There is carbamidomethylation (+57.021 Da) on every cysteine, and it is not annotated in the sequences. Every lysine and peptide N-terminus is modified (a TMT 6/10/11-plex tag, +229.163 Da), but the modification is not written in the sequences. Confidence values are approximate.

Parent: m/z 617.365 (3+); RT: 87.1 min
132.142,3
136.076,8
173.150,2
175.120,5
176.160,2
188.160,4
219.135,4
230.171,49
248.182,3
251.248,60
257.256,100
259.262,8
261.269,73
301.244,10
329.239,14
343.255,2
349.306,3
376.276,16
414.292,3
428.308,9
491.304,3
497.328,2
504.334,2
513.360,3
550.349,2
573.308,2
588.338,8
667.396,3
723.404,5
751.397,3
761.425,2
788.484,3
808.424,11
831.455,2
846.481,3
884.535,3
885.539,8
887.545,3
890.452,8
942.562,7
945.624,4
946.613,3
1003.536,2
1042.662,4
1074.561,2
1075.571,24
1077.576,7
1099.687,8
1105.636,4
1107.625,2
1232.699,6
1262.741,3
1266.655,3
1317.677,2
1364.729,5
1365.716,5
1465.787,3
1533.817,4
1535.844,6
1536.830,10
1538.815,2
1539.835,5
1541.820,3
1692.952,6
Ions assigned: 376.276 (y1); 491.304 (y2); 945.624 (y4); 1042.662 (y5); 1099.687 (y6); 550.349 (y6^2+); 761.425 (y9^2+); 329.239 (b1); 428.308 (b2); 588.338 (b3); 751.397 (b4); 808.424 (b5); 301.244 (a1); 723.404 (a4); 136.076 (Imm-Y); 230.171 (tag ion)
Best candidate: VVCYGPPKDK [confident]
Modified residues: only the fixed ones
Molecular formula: C76[13C]12H143N16[15N]3O21S
Neutral mass: 1849.073 Da
Stretches of unproven order: P7-K8

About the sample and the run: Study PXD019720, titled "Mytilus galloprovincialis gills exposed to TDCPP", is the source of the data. Sample source (organism): Mytilus galloprovincialis. Conditions of this sample: run type: fraction series; material: gills; mixed conditions: control, solvent control (acetone) and TDCPP 10 µg/L at 7 and 28 days; extract: high pH reversed-phase peptide fraction; fraction: fraction 6. Enzyme: trypsin. Data acquired on LTQ Orbitrap Elite.